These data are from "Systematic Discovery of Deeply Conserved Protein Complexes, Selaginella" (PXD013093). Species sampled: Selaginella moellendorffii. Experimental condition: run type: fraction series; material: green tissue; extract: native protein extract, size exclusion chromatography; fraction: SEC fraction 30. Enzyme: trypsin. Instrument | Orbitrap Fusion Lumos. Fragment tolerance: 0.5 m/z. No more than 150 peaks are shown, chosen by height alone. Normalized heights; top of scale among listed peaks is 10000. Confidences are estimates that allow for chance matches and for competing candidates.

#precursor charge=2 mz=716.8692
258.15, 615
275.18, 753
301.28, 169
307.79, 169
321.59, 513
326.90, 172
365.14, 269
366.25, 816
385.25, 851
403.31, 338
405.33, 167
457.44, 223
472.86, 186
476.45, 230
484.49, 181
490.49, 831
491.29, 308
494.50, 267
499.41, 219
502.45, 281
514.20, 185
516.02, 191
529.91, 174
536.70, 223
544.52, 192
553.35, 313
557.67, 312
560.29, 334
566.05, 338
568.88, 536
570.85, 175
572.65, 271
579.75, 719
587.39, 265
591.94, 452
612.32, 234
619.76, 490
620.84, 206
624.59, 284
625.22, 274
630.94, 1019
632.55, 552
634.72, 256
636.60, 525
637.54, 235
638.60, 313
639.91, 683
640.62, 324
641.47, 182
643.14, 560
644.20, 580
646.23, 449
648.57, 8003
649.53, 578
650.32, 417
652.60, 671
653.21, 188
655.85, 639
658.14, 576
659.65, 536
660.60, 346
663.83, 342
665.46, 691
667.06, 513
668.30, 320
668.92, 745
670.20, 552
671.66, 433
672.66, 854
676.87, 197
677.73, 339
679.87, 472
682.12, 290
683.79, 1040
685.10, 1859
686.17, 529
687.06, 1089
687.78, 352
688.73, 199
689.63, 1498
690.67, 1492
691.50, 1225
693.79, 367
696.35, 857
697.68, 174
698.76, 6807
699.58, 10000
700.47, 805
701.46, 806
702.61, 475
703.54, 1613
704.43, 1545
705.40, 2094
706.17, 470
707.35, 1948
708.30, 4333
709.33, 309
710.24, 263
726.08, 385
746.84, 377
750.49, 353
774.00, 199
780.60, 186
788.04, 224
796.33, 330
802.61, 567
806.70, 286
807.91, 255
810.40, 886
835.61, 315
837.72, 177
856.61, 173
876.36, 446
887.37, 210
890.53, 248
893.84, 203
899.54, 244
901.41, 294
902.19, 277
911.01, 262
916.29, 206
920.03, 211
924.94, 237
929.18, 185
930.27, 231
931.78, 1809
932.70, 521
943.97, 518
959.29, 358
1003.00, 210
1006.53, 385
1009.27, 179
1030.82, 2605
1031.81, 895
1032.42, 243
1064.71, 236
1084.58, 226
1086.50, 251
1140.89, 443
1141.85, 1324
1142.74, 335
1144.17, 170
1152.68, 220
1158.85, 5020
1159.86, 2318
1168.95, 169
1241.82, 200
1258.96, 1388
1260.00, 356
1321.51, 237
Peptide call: HHQVEVNVSIDR
How sure: 0.99
Modified residues: none; Formula: C60H97N21O20; Calculated monoisotopic mass: 1431.7219 Da; Precursor error: +1.4 ppm; Precursor neutral mass: 1431.724 Da; Order taken from the database: Q3-V4, N7-V8, S9-D11
Peak assignments: 490.49 -> y4 | 491.29 -> y4 M+1 | 502.45 -> b4 | 648.57 -> y11 2+ | 703.54 -> y6 | 708.30 -> p-H2O 2+ | 802.61 -> y7 | 931.78 -> y8 | 932.70 -> y8 M+1 | 1030.82 -> y9 or b9 | 1140.89 -> y10-H2O | 1141.85 -> y10-NH3 | 1142.74 -> y10-NH3 M+1 | 1158.85 -> y10 | 1159.86 -> y10 M+1 | 1258.96 -> b11 | 1260.00 -> b11 M+1